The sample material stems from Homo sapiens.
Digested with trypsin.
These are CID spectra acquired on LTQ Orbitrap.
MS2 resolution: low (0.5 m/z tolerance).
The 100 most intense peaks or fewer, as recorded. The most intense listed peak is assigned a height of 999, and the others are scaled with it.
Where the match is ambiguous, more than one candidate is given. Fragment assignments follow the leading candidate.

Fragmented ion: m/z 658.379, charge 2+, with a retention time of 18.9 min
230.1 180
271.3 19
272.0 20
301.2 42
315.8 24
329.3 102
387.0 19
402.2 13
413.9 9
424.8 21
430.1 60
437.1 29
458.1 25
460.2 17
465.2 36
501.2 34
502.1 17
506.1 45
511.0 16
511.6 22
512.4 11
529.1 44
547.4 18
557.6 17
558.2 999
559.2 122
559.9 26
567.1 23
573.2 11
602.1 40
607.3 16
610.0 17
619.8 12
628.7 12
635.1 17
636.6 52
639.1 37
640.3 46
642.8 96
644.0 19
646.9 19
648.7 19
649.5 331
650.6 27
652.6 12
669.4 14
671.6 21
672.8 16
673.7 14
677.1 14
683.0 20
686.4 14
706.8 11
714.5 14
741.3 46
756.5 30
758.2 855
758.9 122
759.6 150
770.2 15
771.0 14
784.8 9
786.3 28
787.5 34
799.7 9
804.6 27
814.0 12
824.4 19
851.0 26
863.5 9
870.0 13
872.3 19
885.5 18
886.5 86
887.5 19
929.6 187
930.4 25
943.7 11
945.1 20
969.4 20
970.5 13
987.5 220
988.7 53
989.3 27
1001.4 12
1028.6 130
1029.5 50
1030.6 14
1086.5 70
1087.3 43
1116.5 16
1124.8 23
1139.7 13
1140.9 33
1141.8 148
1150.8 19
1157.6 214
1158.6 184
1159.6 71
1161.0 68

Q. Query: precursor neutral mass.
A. Evaluating 2 × (m/z − 1.00728) gives 1314.743 Da.

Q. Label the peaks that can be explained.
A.
558.2  y(6)
886.5  y(9) +VND
987.5  y(10) +T
329.3  b(1) +[TMT6plex]-V
758.2  b(5)
929.6  b(8) +GGG
1028.6  b(9) +V
1141.8  b(10) +L
741.3  b(5)-17
1124.8  b(10)-17
301.2  a(1)
649.5  precursor-18^2+
559.2  y(6) isotope
887.5  y(9) isotope
930.4  b(8) isotope
988.7  y(10) isotope
1029.5  b(9) isotope

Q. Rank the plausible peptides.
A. [TMT6plex]-VTVNDGGGVLR
How sure: 0.99
Not ruled out: none found

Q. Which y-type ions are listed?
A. y6, y9 and y10.